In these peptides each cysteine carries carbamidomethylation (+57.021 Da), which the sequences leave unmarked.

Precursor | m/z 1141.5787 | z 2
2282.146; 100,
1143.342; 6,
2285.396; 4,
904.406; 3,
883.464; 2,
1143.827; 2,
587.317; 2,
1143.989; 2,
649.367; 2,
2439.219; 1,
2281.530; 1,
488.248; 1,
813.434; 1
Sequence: LPYNVSDDPWLVAYNFLQK, probability 90%
Mods: none; Theoretical neutral mass: 2281.1419 Da; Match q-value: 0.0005; From protein: Phospholipase A-2-activating protein (Plaa, P27612); Residues: 418-436; Order not shown by the fragments: L1-N4, S6-D8, P9-V12, A13-Y14, N15-K19
Fragment ions:
649.37	y5
883.46	y7 +AY
488.25	b4
587.32	b5 +V
904.41	b8 +SDD
2282.15	parent

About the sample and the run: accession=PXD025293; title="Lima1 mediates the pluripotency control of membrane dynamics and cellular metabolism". The material is from Mus musculus. Sample conditions: treatment: proximity-dependent biotinylation of Lima1 interactors; extract: anti-biotin antibody enrichment of biotinylated peptides. Proteins were cut into peptides with trypsin. Spectra from timsTOF Pro. Processing: isotope clusters collapsed and converted to charge 1; other peaks left as measured.